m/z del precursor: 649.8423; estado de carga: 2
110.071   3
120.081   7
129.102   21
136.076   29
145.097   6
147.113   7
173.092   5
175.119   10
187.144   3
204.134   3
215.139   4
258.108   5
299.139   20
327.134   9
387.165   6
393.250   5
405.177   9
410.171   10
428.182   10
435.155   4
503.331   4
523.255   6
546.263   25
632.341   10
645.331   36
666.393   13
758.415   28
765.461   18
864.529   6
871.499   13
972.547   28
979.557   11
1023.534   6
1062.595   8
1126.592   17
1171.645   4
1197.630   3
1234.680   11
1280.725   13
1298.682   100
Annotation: 136.08 = imm Y | 175.12 = y1 | 187.14 = int TL-CO | 215.14 = int TL | 299.14 = a2 | 327.13 = b2 | 410.17 = b3-H2O | 428.18 = b3 | 523.26 = b4-H2O | 546.26 = y5 | 645.33 = y6 | 758.42 = y7 | 871.50 = y8 | 972.55 = y9
Candidates, best first:
1) YYTLIVGANER (0.99)
Calculated mass: 1297.6667 Da; Error: +2.6 ppm; Intensity explained: 43%; Cleavages seen: 6 of 10; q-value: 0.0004; Precursor neutral mass: 1297.670 Da

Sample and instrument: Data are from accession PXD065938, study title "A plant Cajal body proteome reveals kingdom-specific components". The sample comes from Nicotiana benthamiana. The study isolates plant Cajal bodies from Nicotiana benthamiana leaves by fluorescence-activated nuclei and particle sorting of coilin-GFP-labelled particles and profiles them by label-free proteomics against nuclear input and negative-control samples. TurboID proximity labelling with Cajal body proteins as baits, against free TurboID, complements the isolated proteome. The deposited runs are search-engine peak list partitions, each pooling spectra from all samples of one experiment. Recorded for this sample: material: leaf nuclear fractions and isolated Cajal bodies; extract: fluorescence-activated sorted nuclei and particles, crosslink reversed; method: label-free, Orbitrap Exploris 480, top20 HCD; pooled peak list. Cleavage enzyme: trypsin. Fragment peaks have been charge-reduced to 1+ wherever their charge could be determined.